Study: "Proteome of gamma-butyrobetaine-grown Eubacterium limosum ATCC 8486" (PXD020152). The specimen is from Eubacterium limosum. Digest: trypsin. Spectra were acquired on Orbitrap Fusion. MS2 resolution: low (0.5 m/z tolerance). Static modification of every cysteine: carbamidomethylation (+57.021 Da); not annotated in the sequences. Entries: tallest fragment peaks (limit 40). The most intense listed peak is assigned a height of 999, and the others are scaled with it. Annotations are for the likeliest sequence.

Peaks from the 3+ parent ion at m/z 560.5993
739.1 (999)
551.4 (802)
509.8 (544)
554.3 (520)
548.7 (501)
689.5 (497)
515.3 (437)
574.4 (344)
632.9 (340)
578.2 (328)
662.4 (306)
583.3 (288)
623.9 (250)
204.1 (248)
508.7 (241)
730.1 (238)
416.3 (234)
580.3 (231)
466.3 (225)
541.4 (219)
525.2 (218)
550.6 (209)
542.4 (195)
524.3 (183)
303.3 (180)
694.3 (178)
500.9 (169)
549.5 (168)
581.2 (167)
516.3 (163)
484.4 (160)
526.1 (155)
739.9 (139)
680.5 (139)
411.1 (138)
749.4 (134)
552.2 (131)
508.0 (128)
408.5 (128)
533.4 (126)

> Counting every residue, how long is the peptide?
Number of residues: 15.

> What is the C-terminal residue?
That is lysine (K).

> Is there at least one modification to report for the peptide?
No modification to report.

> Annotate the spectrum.
739.1,b13^2
509.8,b9^2
689.5,b12^2
515.3,b4 or y5
574.4,b10-H2O^2 or y11-H2O^2
632.9,b11^2
662.4,y6
583.3,y11^2 or b10^2
623.9,b11-H2O^2
204.1,y2
416.3,y4
466.3,b8^2
303.3,y3
500.9,b9-H2O^2
680.5,b12-H2O^2
749.4,y7

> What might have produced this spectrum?
RQDDEGDDSFVIVGK (prob. 99%)

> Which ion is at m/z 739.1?
That peak, m/z 739.1, is b13^2: the first 13 residues (RQDDEGDDSFVIV), charge 2+.

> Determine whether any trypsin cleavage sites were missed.
The enzyme failed to cut after R1, giving a count of 1.